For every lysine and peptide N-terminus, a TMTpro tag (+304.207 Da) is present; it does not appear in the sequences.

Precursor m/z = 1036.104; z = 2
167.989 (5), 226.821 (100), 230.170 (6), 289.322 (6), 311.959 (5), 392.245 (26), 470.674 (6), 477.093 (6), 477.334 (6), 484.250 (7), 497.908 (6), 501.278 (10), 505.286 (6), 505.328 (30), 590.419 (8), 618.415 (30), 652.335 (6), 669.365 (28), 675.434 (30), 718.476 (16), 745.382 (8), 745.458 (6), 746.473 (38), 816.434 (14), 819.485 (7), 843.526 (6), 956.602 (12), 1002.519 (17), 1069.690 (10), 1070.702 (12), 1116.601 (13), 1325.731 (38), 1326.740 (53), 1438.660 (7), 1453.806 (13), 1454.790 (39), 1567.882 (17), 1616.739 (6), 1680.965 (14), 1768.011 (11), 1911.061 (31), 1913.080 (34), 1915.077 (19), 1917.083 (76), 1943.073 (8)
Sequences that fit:
  SLLGAPLIWFPAPAASR - near certain
Modifications: only the fixed ones
Molecular formula: C93[13C]7H156N22[15N]2O23
Theoretical neutral mass: 2070.1951 Da
Cleavages seen: 11 of 16
Order not fixed by the main ion series: P11-A12, P13-R17
Labelled peaks: b(1) 392.245, a(2) 477.334, y(5)-NH3 484.250, y(5) 501.278, b(2) 505.328, a(3) 590.419, b(3) 618.415, y(7)-NH3 652.335, y(7) 669.365, b(4) 675.434, a(5) 718.476, b(5) 746.473, y(8) 816.434, b(6) 843.526, b(7) 956.602, y(9) 1002.519, b(8) 1069.690, b(8) M+1 1070.702, y(12) 1325.731, y(12) M+1 1326.740, y(14) 1453.806

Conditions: The enzyme used for digestion was trypsin. Tandem mass spectra were obtained on Orbitrap Fusion Lumos.